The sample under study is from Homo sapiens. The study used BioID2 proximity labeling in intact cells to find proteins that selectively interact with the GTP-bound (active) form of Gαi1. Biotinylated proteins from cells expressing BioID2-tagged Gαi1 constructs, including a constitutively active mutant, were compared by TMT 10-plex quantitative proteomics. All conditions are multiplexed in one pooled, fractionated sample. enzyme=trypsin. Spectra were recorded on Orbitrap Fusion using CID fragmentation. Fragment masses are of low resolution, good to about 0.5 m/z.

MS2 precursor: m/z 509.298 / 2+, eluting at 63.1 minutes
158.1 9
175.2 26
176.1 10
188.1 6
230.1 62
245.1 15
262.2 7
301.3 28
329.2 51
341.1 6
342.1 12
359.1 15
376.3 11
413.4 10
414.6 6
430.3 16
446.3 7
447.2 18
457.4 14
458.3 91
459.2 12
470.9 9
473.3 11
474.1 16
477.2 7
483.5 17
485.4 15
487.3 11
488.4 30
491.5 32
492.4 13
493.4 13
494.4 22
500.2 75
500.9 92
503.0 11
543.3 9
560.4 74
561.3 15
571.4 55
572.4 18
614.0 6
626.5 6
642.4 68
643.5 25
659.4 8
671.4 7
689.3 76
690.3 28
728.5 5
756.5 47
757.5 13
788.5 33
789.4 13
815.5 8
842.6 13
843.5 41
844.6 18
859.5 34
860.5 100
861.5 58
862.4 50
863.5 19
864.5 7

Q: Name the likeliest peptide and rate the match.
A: [+229.1629]-VEIANSR (almost certain)

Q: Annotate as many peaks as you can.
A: 158.1 y1-NH3, 175.2 y1, 245.1 y2-NH3, 262.2 y2, 301.3 a1, 329.2 b1, 376.3 y3, 430.3 a2 or y4-NH3, 447.2 y4, 458.3 b2, 459.2 b2 isotope, 500.2 precursor-H2O^2, 543.3 a3 or y5-NH3, 560.4 y5, 561.3 y5 isotope, 571.4 b3, 572.4 b3 isotope, 642.4 b4, 643.5 b4 isotope, 671.4 y6-H2O, 689.3 y6, 690.3 y6 isotope, 728.5 a5, 756.5 b5, 757.5 b5 isotope, 815.5 a6, 843.5 b6, 844.6 b6 isotope